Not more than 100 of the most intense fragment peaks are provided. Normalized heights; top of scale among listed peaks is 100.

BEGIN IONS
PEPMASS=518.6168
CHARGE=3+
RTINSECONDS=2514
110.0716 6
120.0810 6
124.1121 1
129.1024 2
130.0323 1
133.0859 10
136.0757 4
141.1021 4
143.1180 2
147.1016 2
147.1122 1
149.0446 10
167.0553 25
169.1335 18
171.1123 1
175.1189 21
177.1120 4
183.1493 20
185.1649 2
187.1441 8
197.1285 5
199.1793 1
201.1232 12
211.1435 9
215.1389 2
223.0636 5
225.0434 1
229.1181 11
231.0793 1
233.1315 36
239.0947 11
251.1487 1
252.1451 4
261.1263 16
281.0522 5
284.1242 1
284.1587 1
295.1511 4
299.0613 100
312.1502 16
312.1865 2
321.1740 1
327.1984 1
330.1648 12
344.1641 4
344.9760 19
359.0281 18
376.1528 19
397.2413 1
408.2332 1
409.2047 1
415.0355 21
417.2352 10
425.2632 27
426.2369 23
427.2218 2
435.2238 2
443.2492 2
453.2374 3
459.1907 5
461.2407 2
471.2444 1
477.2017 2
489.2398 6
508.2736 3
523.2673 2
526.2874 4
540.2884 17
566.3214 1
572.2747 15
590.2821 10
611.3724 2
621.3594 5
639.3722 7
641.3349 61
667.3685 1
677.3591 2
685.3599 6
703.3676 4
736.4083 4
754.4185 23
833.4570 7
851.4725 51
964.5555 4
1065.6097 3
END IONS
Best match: M[+15.9949]IDITLPLTDIHR (99%)
PTMs: oxidation on M1
Molecular formula: C68H116N18O21S
Calculated mass: 1552.8283 Da
Error: +0.2 ppm
Bond coverage: 10 of 12
Measured neutral mass: 1552.829 Da
Identified fragments: 175.1189 y1, 425.2632 y3, 540.2884 y4, 641.3349 y5, 321.1740 y5(2+), 754.4185 y6, 851.4725 y7, 426.2369 y7(2+), 964.5555 y8, 1065.6097 y9, 261.1263 b2, 376.1528 b3, 489.2398 b4, 590.2821 b5, 703.3676 b6, 295.1511 y2-17, 408.2332 y3-17, 736.4083 y6-18, 833.4570 y7-18, 417.2352 y7-18(2+), 197.1285 b2-64, 526.2874 b5-64, 572.2747 b5-18, 639.3722 b6-64, 685.3599 b6-18, 233.1315 a2, 461.2407 a4, 183.1493 internal LP-28, 187.1441 internal IT-28, 201.1232 internal ID-28, 211.1435 internal LP, 215.1389 internal IT, 229.1181 internal ID, 251.1487 internal IH, 330.1648 internal DIT, 443.2492 internal IDIT, 677.3591 internal PLTDIH, 110.0716 Imm-H

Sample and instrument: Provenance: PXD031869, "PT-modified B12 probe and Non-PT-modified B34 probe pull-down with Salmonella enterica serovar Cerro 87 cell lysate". Organism(s): Salmonella enterica subsp. enterica serovar Cerro. Streptavidin bead pull-down with biotinylated DNA probes, SDS-PAGE, in-gel trypsin digestion, Strata X desalting, nano-LC C18 (44 min gradient), Q Exactive HCD MS/MS, Mascot search. Sample conditions: strain: Cerro 87; material: cell lysate pull-down; medium: LB; treatment: PT-modified DNA probe B12 pull-down. Enzyme: trypsin. MS used: Q Exactive.